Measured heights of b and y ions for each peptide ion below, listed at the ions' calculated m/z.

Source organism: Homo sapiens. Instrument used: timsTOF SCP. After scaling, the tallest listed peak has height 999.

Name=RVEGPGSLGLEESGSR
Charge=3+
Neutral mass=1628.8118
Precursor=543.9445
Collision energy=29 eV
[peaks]
406.204 <999> "y4+", 342.177 <645> "b7++", 319.172 <639> "y3+", 853.453 <571> "b9+",
442.241 <365> "b4+", 535.247 <360> "y5+", 966.537 <348> "b10+", 683.347 <325> "b7+",
834.395 <228> "y8+", 664.290 <68> "y6+", 1311.654 <51> "b13+"
END

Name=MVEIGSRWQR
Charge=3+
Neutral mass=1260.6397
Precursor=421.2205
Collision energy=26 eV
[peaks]
395.209 <999> "y6++", 516.273 <919> "y8++", 303.178 <864> "y2+", 451.751 <723> "y7++",
565.807 <570> "y9++", 231.116 <435> "b2+", 489.257 <270> "y3+", 902.495 <264> "y7+",
773.397 <74> "b7+", 789.411 <61> "y6+"
END

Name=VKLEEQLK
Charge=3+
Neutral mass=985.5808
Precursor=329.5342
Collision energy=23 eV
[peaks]
444.263 <999> "y7++", 260.197 <935> "y2+", 470.297 <715> "b4+", 759.425 <687> "y6+",
599.340 <678> "b5+", 646.341 <641> "y5+"
END

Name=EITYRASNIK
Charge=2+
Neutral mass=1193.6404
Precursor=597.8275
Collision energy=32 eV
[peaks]
243.134 <999> "b2+", 935.458 <956> "b8+", 851.473 <749> "y7+", 461.272 <698> "y4+",
374.240 <672> "y3+", 663.346 <629> "b5+", 532.309 <465> "y5+", 260.197 <448> "y2+",
952.521 <422> "y8+", 821.415 <413> "b7+", 1065.605 <233> "y9+", 688.410 <172> "y6+",
1048.542 <77> "b9+"
END

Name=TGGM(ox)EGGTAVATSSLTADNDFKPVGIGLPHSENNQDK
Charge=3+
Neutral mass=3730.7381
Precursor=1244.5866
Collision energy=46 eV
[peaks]
606.219 <999> "b7+", 998.000 <907> "y18++", 948.409 <889> "b11+", 504.241 <669> "y4+",
802.905 <651> "y15++", 676.334 <641> "y12++", 1136.489 <532> "b13+", 549.197 <495> "b6+",
1068.470 <486> "y9+", 1342.151 <440> "y25++", 778.304 <431> "b9+", 877.372 <82> "b10+"
END

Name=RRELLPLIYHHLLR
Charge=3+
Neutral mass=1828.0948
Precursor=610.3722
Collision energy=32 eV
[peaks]
555.336 <999> "b4+", 439.782 <977> "b7++", 827.999 <970> "b13++", 442.252 <875> "b3+",
581.348 <824> "y9++", 401.287 <780> "y3+", 496.324 <722> "b8++", 334.714 <700> "b5++",
668.420 <685> "b5+", 383.240 <649> "b6++", 646.385 <642> "b10++", 837.004 <627> "y13++",
675.405 <569> "y5+", 419.738 <554> "y6++", 838.468 <408> "y6+", 538.346 <372> "y4+",
765.473 <277> "b6+", 1161.689 <204> "y9+", 714.915 <160> "b11++"
END

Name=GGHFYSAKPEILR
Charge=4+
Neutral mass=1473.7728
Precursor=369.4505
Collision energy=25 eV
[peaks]
288.203 <999> "y2+", 457.277 <936> "y8++", 401.287 <859> "y3+", 252.109 <837> "b3+",
378.242 <739> "y6++", 913.547 <619> "y8+", 562.241 <549> "b5+", 627.382 <535> "y5+",
530.330 <528> "y4+", 755.477 <324> "y6+"
END

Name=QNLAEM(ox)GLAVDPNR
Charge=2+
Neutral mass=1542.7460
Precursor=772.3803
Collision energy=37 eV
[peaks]
988.488 <999> "y9+", 427.230 <912> "b4+", 671.347 <873> "y6+", 784.431 <863> "y7+",
386.215 <805> "y3+", 356.193 <718> "b3+", 841.453 <699> "y8+", 600.310 <640> "y5+",
501.242 <582> "y4+", 703.308 <543> "b6+", 1043.519 <504> "b10+"
END

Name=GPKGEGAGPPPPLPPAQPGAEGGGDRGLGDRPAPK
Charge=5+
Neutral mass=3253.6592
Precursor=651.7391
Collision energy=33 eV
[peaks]
654.321 <999> "b8+", 597.299 <891> "b7+", 533.809 <788> "y10++", 376.190 <771> "b9++",
568.357 <754> "y5+", 741.376 <742> "y15++", 848.426 <685> "b10+", 424.717 <674> "b10++",
917.961 <674> "y19++", 853.932 <662> "y18++", 776.895 <651> "y16++", 283.176 <639> "b3+",
953.480 <622> "y20++", 805.406 <605> "y17++", 521.769 <582> "b12++", 1002.006 <577> "y21++",
473.243 <542> "b11++", 578.311 <542> "b13++", 676.855 <497> "y14++", 1050.533 <451> "y22++",
945.479 <405> "b11+", 1155.616 <377> "b13+", 1155.601 <320> "y24++", 626.838 <137> "b14++",
526.262 <51> "b6+", 751.373 <51> "b9+", 1173.085 <51> "b26++"
END

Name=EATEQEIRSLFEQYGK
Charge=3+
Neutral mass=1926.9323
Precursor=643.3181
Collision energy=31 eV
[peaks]
685.359 <999> "y11++", 624.299 <773> "y5+", 564.296 <729> "y9++", 495.256 <722> "y4+",
431.177 <700> "b4+", 864.434 <627> "y14++", 749.388 <561> "y12++", 579.293 <510> "b10++",
813.910 <481> "y13++", 367.198 <233> "y3+", 771.367 <160> "y6+", 652.828 <66> "b11++"
END

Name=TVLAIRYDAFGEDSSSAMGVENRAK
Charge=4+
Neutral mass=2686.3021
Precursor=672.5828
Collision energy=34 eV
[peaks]
488.256 <999> "y9++", 387.217 <819> "y7++", 498.329 <668> "b5+", 618.804 <593> "y12++",
676.317 <558> "y13++", 617.337 <534> "y5+", 654.430 <511> "b6+", 769.349 <505> "y15++",
466.764 <494> "b8++", 314.207 <488> "b3+", 842.883 <488> "y16++", 904.467 <447> "y8+",
604.327 <441> "b11++", 773.426 <407> "y7+", 488.294 <366> "y4+", 716.405 <314> "y6+",
1149.568 <273> "y11+", 1003.557 <116> "b9+", 975.504 <58> "y9+"
END

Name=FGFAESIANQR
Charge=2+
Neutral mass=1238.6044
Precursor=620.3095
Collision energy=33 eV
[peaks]
688.374 <999> "y6+", 488.258 <868> "y4+", 888.453 <693> "y8+", 817.416 <417> "y7+",
601.342 <360> "y5+", 752.361 <320> "b7+", 423.203 <299> "b4+", 552.245 <286> "b5+",
352.166 <279> "b3+", 1035.522 <235> "y9+", 1092.543 <145> "y10+", 417.220 <118> "y3+",
639.277 <30> "b6+"
END